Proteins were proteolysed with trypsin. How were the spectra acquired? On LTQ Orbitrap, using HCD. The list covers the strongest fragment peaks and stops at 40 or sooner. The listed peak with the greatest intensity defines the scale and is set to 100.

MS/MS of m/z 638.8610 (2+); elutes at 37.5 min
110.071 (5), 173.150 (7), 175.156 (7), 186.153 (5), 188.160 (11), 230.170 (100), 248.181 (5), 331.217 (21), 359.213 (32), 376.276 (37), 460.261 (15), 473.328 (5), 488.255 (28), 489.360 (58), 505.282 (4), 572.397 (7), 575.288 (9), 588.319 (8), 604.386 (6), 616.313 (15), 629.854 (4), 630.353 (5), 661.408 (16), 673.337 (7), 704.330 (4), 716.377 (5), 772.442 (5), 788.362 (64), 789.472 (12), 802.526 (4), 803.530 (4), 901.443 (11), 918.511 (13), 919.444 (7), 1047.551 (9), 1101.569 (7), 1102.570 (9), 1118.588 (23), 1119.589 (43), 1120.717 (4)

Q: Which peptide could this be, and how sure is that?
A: [+229.1629]-EEQGDLK[+229.1629]
Assignment confidence: 99%
Competing matches: nothing close

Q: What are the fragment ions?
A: 230.170 is tag ion | 331.217 is a1 | 359.213 is b1 | 376.276 is y1 | 460.261 is a2 | 488.255 is b2 | 489.360 is y2 | 588.319 is a3 | 604.386 is y3 | 616.313 is b3 | 629.854 is precursor-H2O++ | 630.353 is precursor-NH3++ | 661.408 is y4 | 673.337 is b4 | 772.442 is y5-NH3 | 788.362 is b5 | 789.472 is y5 | 901.443 is b6 | 918.511 is y6

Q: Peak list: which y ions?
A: y1, y2, y3, y4, y5 and y6.

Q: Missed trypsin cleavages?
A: No missed cleavages.

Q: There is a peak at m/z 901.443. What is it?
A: The peak at m/z 901.443 is the ion b6, which here means the first 6 residues (EEQGDL), charge 1+.